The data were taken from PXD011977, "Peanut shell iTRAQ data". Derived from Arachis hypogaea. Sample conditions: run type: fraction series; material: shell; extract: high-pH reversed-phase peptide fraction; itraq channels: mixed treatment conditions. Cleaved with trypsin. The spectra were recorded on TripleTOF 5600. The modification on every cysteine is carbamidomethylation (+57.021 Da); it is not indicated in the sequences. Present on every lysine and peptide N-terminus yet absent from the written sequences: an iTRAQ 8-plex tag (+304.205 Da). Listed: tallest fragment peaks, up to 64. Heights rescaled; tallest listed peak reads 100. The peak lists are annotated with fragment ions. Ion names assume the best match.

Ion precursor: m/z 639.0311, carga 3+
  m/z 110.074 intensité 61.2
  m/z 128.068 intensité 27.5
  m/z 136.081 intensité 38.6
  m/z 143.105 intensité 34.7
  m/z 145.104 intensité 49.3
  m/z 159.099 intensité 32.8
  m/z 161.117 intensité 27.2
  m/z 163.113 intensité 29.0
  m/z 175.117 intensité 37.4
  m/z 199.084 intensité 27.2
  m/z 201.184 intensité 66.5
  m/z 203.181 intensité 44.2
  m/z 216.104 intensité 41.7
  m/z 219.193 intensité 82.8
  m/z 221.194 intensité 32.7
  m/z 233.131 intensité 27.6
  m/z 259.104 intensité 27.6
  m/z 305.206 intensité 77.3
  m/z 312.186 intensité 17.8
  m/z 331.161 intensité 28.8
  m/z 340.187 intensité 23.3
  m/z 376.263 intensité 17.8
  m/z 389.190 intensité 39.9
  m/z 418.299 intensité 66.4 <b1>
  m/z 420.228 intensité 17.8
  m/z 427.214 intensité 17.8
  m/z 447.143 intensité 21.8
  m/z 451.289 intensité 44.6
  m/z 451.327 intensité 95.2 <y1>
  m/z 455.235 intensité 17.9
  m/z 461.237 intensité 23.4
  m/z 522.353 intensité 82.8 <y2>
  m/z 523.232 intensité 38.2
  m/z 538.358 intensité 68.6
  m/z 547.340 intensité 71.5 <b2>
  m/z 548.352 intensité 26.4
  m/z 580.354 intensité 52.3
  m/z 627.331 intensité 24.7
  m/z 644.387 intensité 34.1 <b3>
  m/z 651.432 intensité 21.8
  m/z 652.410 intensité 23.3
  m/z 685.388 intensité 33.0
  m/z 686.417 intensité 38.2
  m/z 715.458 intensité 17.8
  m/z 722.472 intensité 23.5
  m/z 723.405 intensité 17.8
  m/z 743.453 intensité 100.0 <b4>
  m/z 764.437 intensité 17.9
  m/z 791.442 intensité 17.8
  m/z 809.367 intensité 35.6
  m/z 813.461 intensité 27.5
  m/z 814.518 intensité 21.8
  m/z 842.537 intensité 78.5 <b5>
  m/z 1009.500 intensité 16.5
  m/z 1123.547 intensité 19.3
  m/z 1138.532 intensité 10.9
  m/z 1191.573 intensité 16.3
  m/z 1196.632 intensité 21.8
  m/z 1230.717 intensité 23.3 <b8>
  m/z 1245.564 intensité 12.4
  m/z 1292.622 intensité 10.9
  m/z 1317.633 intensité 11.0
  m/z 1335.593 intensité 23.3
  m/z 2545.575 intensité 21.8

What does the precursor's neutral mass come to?
Subtract 1.00728 from the m/z and multiply the result by 3: 1914.071 Da.

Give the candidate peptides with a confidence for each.
IEPVVPYQYAK [99%]

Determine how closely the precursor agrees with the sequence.
Using the theoretical m/z of 639.0431, one obtains an error of -18.9 ppm.

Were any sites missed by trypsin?
There are none.

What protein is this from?
Allene oxide synthase (Ahy_A10g046823, A0A445B0S3), residues 348 to 358 (shared; other genes: 1).